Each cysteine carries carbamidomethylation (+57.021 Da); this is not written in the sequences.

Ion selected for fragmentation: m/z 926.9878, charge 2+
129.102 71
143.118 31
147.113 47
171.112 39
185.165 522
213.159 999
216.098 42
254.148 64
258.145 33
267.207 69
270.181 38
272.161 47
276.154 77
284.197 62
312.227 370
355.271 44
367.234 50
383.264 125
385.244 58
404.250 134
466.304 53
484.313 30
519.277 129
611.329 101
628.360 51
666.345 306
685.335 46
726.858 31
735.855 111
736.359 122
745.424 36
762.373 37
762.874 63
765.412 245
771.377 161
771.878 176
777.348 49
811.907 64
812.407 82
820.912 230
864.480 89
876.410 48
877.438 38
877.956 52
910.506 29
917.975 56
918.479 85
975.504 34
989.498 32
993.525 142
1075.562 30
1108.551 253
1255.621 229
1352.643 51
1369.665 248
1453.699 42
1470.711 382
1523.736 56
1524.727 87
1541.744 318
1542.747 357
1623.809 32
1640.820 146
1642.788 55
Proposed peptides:
1. VLVATNFDEVVFDKEK (99%)
Molecular formula: C85H133N19O27
Explained intensity: 91%
Backbone bonds with an ion: 14 of 15
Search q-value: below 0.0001
Organism: Nezara viridula
Neutral mass: 1851.961 Da
Residues whose order the peaks leave open: V1-L2
Assignments: 147.113 [y1 +K] | 276.154 [y2 +E] | 404.250 [y3 +K] | 519.277 [y4 +D] | 666.345 [y5 +F] | 765.412 [y6 +V] | 864.480 [y7 +V] | 993.525 [y8 +E] | 1108.551 [y9 +D] | 1255.621 [y10 +F] | 1369.665 [y11 +N] | 685.335 [y11²⁺] | 1470.711 [y12 +T] | 735.855 [y12²⁺] | 1541.744 [y13 +A] | 771.377 [y13²⁺] | 1640.820 [y14 +V] | 820.912 [y14²⁺] | 213.159 [b2 +VL] | 312.227 [b3 +V] | 383.264 [b4 +A] | 484.313 [b5 +T] | 745.424 [b7 +NF] | 989.498 [b9 +DE] | 129.102 [y1-H2O] | 258.145 [y2-H2O] | 975.504 [y8-H2O] | 1352.643 [y11-NH3] | 726.858 [y12-H2O²⁺] | 1523.736 [y13-H2O] | 1524.727 [y13-NH3] | 762.373 [y13-H2O²⁺] | 811.907 [y14-H2O²⁺] | 466.304 [b5-H2O] | 185.165 [a2] | 355.271 [a4] | 917.975 [p-H2O²⁺] | 918.479 [p-NH3²⁺] | 143.118 [internal VA-CO] | 171.112 [internal VA] | 216.098 [internal TN] | 254.148 [internal VAT-H2O] | 272.161 [internal VAT] | 284.197 [internal LVA] | 385.244 [internal LVAT] | 736.359 [y12²⁺ M+1] | 762.874 [y13-H2O²⁺ M+1] | 771.878 [y13²⁺ M+1] | 812.407 [y14-H2O²⁺ M+1] | 1542.747 [y13 M+1]

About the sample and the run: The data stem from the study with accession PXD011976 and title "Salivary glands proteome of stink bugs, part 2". Species sampled: Nezara viridula. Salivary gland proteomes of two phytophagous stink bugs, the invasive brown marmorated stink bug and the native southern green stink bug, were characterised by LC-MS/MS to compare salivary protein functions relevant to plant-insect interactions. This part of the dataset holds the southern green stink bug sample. Salivary glands from four mature females dissected, crushed and sonicated in extraction buffer; reduced, alkylated, cleaned up with a 2D Clean-Up Kit, digested in solution with trypsin; LC-MS/MS on Q Exactive Plus, positive ion mode. Recorded for this sample: material: salivary glands; sex and stage: mature female; extract: soluble protein extract, trypsin digest. The sample was digested using trypsin. Data were collected on Q Exactive Plus.